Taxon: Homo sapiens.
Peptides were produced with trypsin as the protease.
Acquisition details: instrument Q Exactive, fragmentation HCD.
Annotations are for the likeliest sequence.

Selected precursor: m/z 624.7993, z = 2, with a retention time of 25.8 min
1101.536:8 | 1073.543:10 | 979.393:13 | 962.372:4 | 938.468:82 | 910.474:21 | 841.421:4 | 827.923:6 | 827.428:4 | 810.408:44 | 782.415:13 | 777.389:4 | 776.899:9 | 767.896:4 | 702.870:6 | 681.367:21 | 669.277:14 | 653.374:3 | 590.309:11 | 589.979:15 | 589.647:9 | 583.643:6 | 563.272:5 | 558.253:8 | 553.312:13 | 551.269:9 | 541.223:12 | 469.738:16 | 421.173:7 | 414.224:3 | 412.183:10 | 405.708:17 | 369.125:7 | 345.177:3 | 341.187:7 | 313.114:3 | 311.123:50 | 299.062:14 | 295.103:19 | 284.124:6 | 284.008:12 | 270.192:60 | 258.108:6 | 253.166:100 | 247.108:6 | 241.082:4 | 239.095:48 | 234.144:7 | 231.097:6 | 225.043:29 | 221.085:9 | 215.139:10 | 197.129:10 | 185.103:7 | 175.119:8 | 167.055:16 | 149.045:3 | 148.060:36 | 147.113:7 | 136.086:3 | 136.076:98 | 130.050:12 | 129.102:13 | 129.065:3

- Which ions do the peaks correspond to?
  y1	148.06
y2	311.12
y8	979.39
b2	270.19
b5	553.31
b6	681.37
b6^2	341.19
b7	810.41
b7^2	405.71
b8	938.47
b8^2	469.74
b9	1101.54
b9^2	551.27
y1-H2O	130.05
y3-H2O	421.17
y8-NH3	962.37
b2-NH3	253.17
a6	653.37
a7	782.42
a8	910.47
a9	1073.54
int(EQ)	258.11
int(PGE)	284.12
int(PGEQ)	412.18
int(PGEQE)	541.22
Imm-Y	136.08

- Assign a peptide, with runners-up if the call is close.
  IRPGEQEQYE, firm

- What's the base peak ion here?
  mz=253.166; ion=b2-NH3; description=the first 2 residues (IR), charge 1+ after loss of ammonia

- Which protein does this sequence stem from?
  Protein 4.1 (EPB41, P11171), residues 451 to 460.